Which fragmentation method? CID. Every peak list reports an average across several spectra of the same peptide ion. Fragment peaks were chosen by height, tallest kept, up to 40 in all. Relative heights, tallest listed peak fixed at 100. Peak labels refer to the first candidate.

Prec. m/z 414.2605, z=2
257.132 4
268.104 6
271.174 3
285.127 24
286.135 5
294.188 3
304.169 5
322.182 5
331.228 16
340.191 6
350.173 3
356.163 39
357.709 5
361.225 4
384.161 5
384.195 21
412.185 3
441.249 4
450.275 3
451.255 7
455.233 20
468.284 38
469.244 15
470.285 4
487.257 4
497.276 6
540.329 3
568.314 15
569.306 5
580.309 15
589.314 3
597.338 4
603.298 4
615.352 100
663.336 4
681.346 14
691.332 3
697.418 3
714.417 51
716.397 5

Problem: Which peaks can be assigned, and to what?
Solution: {"y3 +ALK": 331.228, "y4 +H": 468.284, "y5 +F": 615.352, "y6 +V": 714.417, "y6 2+": 357.709, "b4": 497.276, "b5 +A": 568.314, "y4-H2O": 450.275, "y4-NH3": 451.255, "int(FH-CO)": 257.132, "int(FH)": 285.127, "int(HAL)": 322.182, "int(FHA)": 356.163, "int(VFH)": 384.195, "int(VFHA)": 455.233, "int(FHAL)": 469.244, "int(FH) isotope": 286.135}

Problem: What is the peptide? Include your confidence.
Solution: LVFHALK
Confidence in the match: confident

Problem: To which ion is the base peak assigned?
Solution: m/z 615.352 corresponds to y5, i.e. the last 5 residues (FHALK), charge 1+.

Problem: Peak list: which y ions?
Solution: y3, y4, y5 and y6.